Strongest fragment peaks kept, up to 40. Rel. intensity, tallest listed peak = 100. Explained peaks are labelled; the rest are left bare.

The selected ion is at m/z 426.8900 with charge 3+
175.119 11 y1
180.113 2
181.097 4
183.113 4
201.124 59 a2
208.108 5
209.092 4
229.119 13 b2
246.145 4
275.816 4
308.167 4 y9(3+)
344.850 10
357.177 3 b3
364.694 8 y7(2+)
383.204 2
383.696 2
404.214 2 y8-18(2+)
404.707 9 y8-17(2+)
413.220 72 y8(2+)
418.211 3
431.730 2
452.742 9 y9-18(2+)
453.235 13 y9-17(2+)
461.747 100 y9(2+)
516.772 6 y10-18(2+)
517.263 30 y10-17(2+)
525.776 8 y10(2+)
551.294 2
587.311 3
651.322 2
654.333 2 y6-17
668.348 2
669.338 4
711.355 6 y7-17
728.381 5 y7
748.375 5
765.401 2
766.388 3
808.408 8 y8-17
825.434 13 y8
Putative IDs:
- DLQPPGGPGRER, 0.90
PTMs: none
Formula: C53H87N19O18
Calculated monoisotopic mass: 1277.6476 Da
Backbone bonds with an ion: 5 of 11
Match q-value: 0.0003
Protein match: Mitogen-activated protein kinase kinase kinase 11 (MAP3K11, Q16584)
Location: 660-671
Taxon: Homo sapiens
Measured neutral mass: 1277.648 Da
Order not shown by the fragments: D1-L2, G6-E11

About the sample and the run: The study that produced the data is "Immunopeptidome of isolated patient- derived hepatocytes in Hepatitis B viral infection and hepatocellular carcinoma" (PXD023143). The sample comes from Homo sapiens. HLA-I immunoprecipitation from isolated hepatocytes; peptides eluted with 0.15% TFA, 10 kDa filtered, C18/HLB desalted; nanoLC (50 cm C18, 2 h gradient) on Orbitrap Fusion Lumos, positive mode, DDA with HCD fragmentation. Sample details: extract: HLA-I bound peptides (immunoprecipitation). No digest: the peptides were measured without adding a protease. Fragment spectra were generated by HCD and measured on Orbitrap Fusion Lumos.